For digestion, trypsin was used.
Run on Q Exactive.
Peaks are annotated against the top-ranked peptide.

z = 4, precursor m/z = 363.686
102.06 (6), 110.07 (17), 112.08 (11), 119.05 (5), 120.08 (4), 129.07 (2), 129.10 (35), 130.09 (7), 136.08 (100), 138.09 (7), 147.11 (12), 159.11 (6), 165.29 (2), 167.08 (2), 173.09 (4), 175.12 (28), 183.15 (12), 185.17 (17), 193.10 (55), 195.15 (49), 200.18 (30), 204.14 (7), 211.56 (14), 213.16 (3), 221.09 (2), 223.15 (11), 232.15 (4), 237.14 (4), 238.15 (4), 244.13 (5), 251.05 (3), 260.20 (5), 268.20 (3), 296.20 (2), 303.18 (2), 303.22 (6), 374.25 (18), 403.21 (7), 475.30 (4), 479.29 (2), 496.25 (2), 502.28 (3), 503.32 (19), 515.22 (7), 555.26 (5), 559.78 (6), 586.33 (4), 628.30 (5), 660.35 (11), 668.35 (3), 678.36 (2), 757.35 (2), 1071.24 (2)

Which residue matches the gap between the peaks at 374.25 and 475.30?
Observed 101.05, residue mass 101.05, matched to threonine (T).

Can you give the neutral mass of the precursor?
Evaluating 4 × (m/z − 1.00728) gives 1450.715 Da.

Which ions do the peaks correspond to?
102.06: immonium E | 136.08: immonium Y | 175.12: y_1 | 193.10: a_2 | 221.09: b_2 | 238.15: y_4++ | 303.22: y_2 | 374.25: y_3 | 475.30: y_4 | 515.22: internal NRED | 559.78: y_9++ | 586.33: y_5-H2O

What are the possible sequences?
GYLNREDETAKR (confident)

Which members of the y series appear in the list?
y1, y2, y3, y4 and y9.